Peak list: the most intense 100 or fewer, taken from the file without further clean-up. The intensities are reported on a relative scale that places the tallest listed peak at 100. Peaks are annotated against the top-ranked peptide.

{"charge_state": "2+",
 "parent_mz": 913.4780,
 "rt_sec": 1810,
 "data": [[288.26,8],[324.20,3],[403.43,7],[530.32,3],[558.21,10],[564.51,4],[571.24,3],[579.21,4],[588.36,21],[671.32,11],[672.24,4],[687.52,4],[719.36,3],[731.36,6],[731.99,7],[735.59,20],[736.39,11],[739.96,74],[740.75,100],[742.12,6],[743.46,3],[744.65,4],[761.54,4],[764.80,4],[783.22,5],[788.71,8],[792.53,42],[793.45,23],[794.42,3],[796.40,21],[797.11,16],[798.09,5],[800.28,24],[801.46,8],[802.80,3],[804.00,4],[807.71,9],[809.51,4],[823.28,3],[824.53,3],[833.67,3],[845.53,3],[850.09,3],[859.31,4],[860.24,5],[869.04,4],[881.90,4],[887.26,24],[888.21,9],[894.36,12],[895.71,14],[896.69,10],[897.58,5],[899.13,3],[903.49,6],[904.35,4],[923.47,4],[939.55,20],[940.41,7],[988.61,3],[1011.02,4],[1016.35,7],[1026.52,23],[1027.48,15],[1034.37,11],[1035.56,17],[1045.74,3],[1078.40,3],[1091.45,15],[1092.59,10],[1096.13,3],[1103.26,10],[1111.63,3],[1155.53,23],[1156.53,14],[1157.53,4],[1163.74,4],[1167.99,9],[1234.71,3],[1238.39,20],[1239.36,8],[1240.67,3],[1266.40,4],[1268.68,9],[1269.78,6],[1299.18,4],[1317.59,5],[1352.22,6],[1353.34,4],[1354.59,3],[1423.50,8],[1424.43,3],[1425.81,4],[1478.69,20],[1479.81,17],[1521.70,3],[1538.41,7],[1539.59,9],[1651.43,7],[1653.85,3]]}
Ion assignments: y13++ 739.96; y7 792.53; b7 800.28; b8 887.26; y7 isotope 793.45; y9 1026.52; y10 1155.53; y14++ 796.40; y5 588.36; y13 1478.69; y8 939.55; b11 1238.39; y13 isotope 1479.81; b10 1091.45; y9 isotope 1027.48; y10 isotope 1156.53; b9 1034.37; b6 671.32; b10 isotope 1092.59; b5 558.21; y11 1268.68; b8 isotope 888.21; y2 288.26; b7 isotope 801.46; b11 isotope 1239.36; b9-H2O 1016.35; y8 isotope 940.41; y11 isotope 1269.78; b6 isotope 672.24; a5 530.32; b14-NH3 1521.70; y5-NH3 571.24
Likeliest peptide: AYLPILESFGFNADLR
Probability: 0.99
Also possible: -
Modifications: none
Matched intensity: 52%
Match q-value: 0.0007
Protein: Elongation factor 2 (LEL_00609, A0A168JZN6)
Protein positions: 771-786
Measured neutral mass: 1824.941 Da
Residues whose order the peaks leave open: A1-Y2, P4-I5, N12-D14, L15-R16

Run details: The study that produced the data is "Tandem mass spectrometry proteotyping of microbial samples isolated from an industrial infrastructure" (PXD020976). The sample was digested using trypsin. Note that the instrument was LTQ Orbitrap. Fragment m/z values are accurate only to about 0.5.